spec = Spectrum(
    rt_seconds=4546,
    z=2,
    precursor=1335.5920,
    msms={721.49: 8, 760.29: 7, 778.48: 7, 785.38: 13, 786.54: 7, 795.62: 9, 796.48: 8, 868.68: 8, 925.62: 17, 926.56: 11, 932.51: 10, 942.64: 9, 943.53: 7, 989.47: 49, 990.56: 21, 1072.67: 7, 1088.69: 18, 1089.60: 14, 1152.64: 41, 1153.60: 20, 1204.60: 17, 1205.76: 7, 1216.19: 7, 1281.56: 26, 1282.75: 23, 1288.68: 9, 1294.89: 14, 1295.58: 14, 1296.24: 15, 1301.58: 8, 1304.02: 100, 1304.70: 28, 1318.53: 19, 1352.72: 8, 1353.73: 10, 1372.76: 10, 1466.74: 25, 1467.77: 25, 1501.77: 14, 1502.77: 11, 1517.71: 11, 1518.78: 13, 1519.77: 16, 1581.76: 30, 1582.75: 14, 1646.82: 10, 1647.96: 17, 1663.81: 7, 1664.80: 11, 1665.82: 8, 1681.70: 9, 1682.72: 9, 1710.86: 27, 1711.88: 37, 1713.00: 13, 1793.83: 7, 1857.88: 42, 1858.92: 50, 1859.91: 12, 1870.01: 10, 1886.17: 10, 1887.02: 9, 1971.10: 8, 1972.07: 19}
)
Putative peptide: GPSWANSLFEDNAEYGFGM(ox)YTAVK (good, 90%)
Modified residues: oxidation on M19; Molecular formula: C121H168N28O39S; Matched intensity: 56%; Bonds covered: 11 of 23; Protein match: Pyruvate:ferredoxin oxidoreductase (pfo, Q183B6); Residues: 864-887; Neutral mass: 2669.169 Da
What each peak is:
| m/z | ion |
|---|---|
| 785.38 | y7 |
| 786.54 | y7 isotope |
| 932.51 | y8 |
| 942.64 | b9-H2O |
| 989.47 | y9 |
| 990.56 | y9 isotope |
| 1072.67 | b10-NH3 |
| 1089.60 | b10 |
| 1152.64 | y10 |
| 1153.60 | y10 isotope |
| 1204.60 | b11 |
| 1205.76 | b11 isotope |
| 1281.56 | y11 |
| 1282.75 | y11 isotope |
| 1301.58 | b12-NH3 |
| 1318.53 | b12 |
| 1352.72 | y12 |
| 1466.74 | y13 |
| 1467.77 | y13 isotope |
| 1501.77 | b14-NH3 |
| 1502.77 | b14-NH3 isotope |
| 1518.78 | b14 |
| 1581.76 | y14 |
| 1582.75 | y14 isotope |
| 1663.81 | b15-H2O |
| 1664.80 | b15-NH3 |
| 1665.82 | b15-NH3 isotope |
| 1681.70 | b15 |
| 1682.72 | b15 isotope |
| 1710.86 | y15 |
| 1857.88 | y16 |
| 1858.92 | y16 isotope |
| 1971.10 | y17 |

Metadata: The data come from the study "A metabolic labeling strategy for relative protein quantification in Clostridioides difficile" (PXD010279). The analysed material came from Clostridioides difficile 630. Recorded for this sample: strain: 630Δerm; material: cells; extract: cytosolic protein fraction; medium: brain heart infusion (BHI) complex medium; time: late exponential phase; internal standard: 15N-labelled cells grown on 15N-CDCM. The digestion used trypsin. The measurements used LTQ Orbitrap Velos as the mass spectrometer and CID for fragmentation. Fragment tolerance: 0.5 m/z.